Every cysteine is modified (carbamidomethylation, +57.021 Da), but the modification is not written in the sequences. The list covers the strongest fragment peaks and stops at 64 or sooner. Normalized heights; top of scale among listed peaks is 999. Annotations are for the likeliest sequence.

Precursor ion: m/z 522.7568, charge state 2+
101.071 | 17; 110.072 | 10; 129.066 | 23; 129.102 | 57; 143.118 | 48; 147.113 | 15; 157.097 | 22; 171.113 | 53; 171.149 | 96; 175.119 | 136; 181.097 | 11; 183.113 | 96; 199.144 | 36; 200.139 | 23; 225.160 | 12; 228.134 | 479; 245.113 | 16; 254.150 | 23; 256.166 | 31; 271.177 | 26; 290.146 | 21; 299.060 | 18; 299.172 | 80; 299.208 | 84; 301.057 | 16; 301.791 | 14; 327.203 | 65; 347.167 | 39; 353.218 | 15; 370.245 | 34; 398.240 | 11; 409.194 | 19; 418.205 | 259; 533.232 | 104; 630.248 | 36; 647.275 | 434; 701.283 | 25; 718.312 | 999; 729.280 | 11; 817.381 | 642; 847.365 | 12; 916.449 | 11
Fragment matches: 101.071: a2, 129.066: b2, 129.102: internal GV-CO, 143.118: internal VA-CO, 157.097: internal GV, 171.113: internal VA, 171.149: internal VV-CO, 175.119: y1, 199.144: internal VV, 200.139: a3, 228.134: b3, 256.166: internal GVV, 290.146: y2, 299.208: a4, 327.203: b4, 347.167: y3, 370.245: a5, 398.240: b5, 409.194: y8(2+), 418.205: y4, 533.232: y5, 630.248: y6-NH3, 647.275: y6, 701.283: y7-NH3, 718.312: y7, 817.381: y8, 916.449: y9
Peptide call: AGVVANDAGDR
Posterior probability: 99%
Runners-up: -
Mods: none; Elemental formula: C41H69N15O17; Theoretical neutral mass: 1043.4996 Da; Explained intensity: 91%; Bond coverage: 9 of 10; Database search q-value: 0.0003; Species: Homo sapiens; Observed mass: 1043.499 Da

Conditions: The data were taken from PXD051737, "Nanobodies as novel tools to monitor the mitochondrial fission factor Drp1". Organism of origin: Homo sapiens. enzyme=trypsin. Acquisition was done on Q Exactive HF. Note that fragments of known charge are reported as if singly charged.